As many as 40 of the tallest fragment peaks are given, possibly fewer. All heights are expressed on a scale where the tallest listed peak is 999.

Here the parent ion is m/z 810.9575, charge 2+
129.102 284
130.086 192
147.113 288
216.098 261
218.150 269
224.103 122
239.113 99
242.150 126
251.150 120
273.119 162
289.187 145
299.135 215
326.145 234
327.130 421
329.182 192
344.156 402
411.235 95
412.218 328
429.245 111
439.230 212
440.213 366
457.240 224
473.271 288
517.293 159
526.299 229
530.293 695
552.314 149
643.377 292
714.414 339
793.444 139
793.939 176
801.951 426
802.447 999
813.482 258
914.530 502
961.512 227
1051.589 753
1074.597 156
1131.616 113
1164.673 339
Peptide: QSGAIIHTVALGPSAAK
P(correct): 99%
Modified residues: none
Molecular formula: C71H121N21O22
Calculated mass: 1619.8995 Da
Backbone bonds with an ion: 14 of 16
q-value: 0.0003
Measured neutral mass: 1619.900 Da
Stretches of unproven order: Q1-S2, P13-S14
What each peak is: 129.102 = y1-H2O; 130.086 = y1-NH3; 147.113 = y1; 216.098 = b2; 218.150 = y2; 239.113 = HT internal; 242.150 = GAI internal; 251.150 = IH internal; 273.119 = b3; 289.187 = y3; 326.145 = b4-H2O; 327.130 = b4-NH3; 329.182 = SGAI internal; 344.156 = b4; 429.245 = a5; 439.230 = b5-H2O; 440.213 = b5-NH3; 457.240 = b5; 473.271 = y5; 517.293 = y11-H2O++; 526.299 = y11++; 530.293 = y6; 552.314 = b6-H2O; 643.377 = y7; 714.414 = y8; 801.951 = prec-H2O++; 802.447 = prec-NH3++; 813.482 = y9; 914.530 = y10; 961.512 = b10-NH3; 1051.589 = y11; 1074.597 = b11-NH3; 1131.616 = b12-NH3; 1164.673 = y12

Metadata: Proteolytic enzyme: trypsin. Acquisition: HCD on Q Exactive.